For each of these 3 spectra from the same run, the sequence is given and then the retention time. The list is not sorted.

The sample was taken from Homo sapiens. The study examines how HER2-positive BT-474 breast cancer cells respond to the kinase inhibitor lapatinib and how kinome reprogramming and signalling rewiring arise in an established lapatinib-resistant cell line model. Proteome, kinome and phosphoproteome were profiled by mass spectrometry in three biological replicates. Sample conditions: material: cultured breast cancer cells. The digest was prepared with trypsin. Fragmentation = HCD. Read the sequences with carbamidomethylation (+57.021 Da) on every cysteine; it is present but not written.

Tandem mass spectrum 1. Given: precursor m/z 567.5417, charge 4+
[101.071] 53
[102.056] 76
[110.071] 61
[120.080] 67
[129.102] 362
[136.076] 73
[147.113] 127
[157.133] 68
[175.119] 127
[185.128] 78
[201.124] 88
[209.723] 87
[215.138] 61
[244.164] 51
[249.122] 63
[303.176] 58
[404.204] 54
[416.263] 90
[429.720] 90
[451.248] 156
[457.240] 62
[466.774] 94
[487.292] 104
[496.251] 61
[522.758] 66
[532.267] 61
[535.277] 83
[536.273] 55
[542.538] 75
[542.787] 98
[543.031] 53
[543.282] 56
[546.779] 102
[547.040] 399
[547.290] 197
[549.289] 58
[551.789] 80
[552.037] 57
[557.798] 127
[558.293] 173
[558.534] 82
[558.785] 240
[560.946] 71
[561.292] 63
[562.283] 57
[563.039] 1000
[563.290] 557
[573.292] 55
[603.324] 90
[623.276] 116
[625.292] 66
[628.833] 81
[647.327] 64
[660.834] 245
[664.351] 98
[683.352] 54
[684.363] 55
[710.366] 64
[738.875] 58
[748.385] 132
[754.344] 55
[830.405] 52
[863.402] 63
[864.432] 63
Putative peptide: EFKRETGVDLTKDNM[+15.9949]ALQR
ID confidence: secure, 99%
Ion assignments:
| m/z | ion |
|---|---|
| 101.071 | Q immonium |
| 102.056 | a1+ |
| 120.080 | F immonium |
| 157.133 | internal-AL-CO |
| 175.119 | y1+ |
| 185.128 | internal-AL |
| 215.138 | internal-LT |
| 249.122 | a2+ |
| 303.176 | y2+ |
| 416.263 | y3+ |
| 487.292 | y4+ |
| 496.251 | y8++ |
| 522.758 | b9-H2O++ |
| 546.779 | y9++ |
| 563.039 | precursor-H2O++++ |
| 563.290 | precursor-NH3++++ |
| 603.324 | y10++ |
| 628.833 | y11-CH4SO++ |
| 660.834 | y11++ |
| 664.351 | y17+++ |
| 710.366 | y12++ |
| 738.875 | y13++ |
| 748.385 | y6+ |
| 830.405 | b7-H2O+ |
| 863.402 | y7+ |
Elution time: 45.1 minutes

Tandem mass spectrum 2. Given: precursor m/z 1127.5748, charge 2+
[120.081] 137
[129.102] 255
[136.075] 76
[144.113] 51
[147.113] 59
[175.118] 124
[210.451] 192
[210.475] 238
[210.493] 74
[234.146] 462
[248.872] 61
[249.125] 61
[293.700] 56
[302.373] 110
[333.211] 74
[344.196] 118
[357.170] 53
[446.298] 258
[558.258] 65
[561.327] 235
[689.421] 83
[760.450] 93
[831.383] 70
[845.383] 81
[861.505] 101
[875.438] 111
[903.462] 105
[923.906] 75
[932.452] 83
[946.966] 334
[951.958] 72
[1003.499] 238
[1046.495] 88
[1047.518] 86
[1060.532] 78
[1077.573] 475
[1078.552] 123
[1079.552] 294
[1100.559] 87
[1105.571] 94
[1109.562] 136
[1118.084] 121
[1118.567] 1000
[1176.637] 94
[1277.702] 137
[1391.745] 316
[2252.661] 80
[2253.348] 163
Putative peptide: FTLSGGNWNTVSETAKDLVSK
ID confidence: secure, 99%
Ion assignments:
| m/z | ion |
|---|---|
| 120.081 | F immonium |
| 129.102 | y1-H2O+ |
| 147.113 | y1+ |
| 234.146 | y2+ |
| 249.125 | b2+ |
| 333.211 | y3+ |
| 344.196 | b3-H2O+ |
| 446.298 | y4+ |
| 561.327 | y5+ |
| 689.421 | y6+ |
| 760.450 | y7+ |
| 845.383 | b8-H2O+ |
| 861.505 | y8+ |
| 903.462 | y17++ |
| 946.966 | y18++ |
| 1003.499 | y19++ |
| 1060.532 | y10-NH3+ |
| 1077.573 | y10+ |
| 1118.567 | precursor-H2O++ |
| 1176.637 | y11+ |
| 1277.702 | y12+ |
| 1391.745 | y13+ |
Elution time: 96.2 minutes

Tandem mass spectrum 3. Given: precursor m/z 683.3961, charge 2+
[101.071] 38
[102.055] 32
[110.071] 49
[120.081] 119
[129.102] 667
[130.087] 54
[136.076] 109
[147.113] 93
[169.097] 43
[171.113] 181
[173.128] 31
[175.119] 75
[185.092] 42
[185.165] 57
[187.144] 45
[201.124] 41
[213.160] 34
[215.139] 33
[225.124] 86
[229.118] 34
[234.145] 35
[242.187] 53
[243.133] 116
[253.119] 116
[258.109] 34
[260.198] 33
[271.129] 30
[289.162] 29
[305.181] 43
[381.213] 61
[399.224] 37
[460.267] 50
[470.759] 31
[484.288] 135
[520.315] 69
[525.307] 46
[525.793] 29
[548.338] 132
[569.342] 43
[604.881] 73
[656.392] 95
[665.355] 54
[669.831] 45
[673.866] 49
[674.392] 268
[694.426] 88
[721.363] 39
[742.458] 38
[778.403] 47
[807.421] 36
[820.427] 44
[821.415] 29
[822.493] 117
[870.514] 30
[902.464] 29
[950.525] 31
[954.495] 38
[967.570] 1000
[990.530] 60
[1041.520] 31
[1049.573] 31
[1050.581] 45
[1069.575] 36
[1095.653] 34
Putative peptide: [+42.0106]-DLKPQNLLINR
ID confidence: secure, 99%
Ion assignments:
| m/z | ion |
|---|---|
| 101.071 | Q immonium |
| 175.119 | y1+ |
| 242.187 | internal-LK |
| 243.133 | a2+ |
| 253.119 | b2-H2O+ |
| 271.129 | b2+ |
| 289.162 | y2+ |
| 381.213 | b3-H2O+ |
| 399.224 | b3+ |
| 484.288 | y8++ |
| 548.338 | y9++ |
| 604.881 | y10++ |
| 674.392 | precursor-H2O++ |
| 742.458 | y6+ |
| 870.514 | y7+ |
| 967.570 | y8+ |
Elution time: 77.3 minutes